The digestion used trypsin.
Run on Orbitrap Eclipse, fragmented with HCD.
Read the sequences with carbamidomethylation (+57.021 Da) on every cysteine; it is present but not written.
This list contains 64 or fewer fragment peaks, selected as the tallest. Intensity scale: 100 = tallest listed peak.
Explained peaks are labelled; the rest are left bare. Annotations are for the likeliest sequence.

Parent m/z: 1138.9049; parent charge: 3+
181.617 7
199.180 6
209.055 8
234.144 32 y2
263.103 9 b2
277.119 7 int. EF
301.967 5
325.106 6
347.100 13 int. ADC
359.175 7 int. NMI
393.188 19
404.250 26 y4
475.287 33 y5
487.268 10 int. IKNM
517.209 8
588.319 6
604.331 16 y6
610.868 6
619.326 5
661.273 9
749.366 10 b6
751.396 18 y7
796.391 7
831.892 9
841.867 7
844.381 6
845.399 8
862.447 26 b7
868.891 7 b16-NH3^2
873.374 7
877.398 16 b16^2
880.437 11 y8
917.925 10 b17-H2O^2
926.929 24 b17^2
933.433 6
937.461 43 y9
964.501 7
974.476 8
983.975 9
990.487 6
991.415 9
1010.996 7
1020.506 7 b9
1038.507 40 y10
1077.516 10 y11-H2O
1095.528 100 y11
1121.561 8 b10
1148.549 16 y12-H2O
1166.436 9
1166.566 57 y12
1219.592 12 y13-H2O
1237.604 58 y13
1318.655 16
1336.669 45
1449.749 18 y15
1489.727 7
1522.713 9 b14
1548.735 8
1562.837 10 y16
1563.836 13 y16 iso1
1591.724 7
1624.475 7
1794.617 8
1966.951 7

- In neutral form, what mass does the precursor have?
  3413.693 Da; that is (m/z − 1.00728) times 3.

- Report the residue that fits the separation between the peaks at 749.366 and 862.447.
  Observed 113.081, residue mass 113.084, matched to leucine or isoleucine (L/I).

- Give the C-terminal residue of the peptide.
  Lysine, symbol K.

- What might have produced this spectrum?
  DFIKNMITGTSQADCAVLIVAAGTGEFEAGISK - 99%

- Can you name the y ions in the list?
  y2, y4, y5, y6, y7, y8, y9, y10, y11, y12, y13, y15 and y16.

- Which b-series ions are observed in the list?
  b2, b6, b7, b9, b10, b14, b16 and b17.

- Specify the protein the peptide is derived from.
  Elongation factor 1-alpha 1 (eEF1alpha1, P08736), residues 97 to 129; the same sequence is also encoded elsewhere (other genes: 1).

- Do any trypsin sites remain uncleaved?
  Missed cleavage count: 1; located after K4.